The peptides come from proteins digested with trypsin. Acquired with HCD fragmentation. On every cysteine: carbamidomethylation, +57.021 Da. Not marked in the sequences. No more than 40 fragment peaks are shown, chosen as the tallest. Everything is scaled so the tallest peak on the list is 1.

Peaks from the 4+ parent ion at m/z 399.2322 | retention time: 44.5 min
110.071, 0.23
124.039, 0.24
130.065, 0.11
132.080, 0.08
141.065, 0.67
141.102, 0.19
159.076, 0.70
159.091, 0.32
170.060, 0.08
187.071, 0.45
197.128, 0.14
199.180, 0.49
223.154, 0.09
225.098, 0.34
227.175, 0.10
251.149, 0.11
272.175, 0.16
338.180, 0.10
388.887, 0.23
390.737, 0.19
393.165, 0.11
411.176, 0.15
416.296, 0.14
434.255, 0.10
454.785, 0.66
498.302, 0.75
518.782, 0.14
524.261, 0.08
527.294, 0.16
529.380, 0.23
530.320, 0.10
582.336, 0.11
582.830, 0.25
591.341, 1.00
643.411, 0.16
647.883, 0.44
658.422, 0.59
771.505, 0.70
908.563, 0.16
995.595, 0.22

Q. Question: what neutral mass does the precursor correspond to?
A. Neutral mass = 4 × (m/z − 1.00728) = 1592.900 Da.

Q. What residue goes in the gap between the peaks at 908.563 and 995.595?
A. Observed 87.032, residue mass 87.032, matched to serine (S).

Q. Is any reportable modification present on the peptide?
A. None.

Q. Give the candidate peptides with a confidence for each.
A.
1. GEILWSHLELLRK	99%

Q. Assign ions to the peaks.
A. y3 = 416.296; y4 = 529.380; y5 = 658.422; y6 = 771.505; y7 = 908.563; y7++ = 454.785; y8 = 995.595; y8++ = 498.302; y9++ = 591.341; y10++ = 647.883; b2 = 187.071; y9-H2O++ = 582.336; y9-NH3++ = 582.830; b9-H2O++ = 524.261; a2 = 159.076; IL-CO internal = 199.180; HL-CO internal = 223.154; SH internal = 225.098; IL internal = 227.175; HL internal = 251.149; SHL internal = 338.180; WSH-H2O internal = 393.165; WSH internal = 411.176; imm H = 110.071; imm W = 159.091

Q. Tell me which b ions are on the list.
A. b2.

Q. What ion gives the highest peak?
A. mz=591.341; ion=y9++; description=the last 9 residues (WSHLELLRK), charge 2+

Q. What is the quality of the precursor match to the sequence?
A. The computed m/z is 399.2332; the error is therefore -2.6 ppm.

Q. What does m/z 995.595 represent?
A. What appears at m/z 995.595 is y8, namely the last 8 residues (SHLELLRK), charge 1+.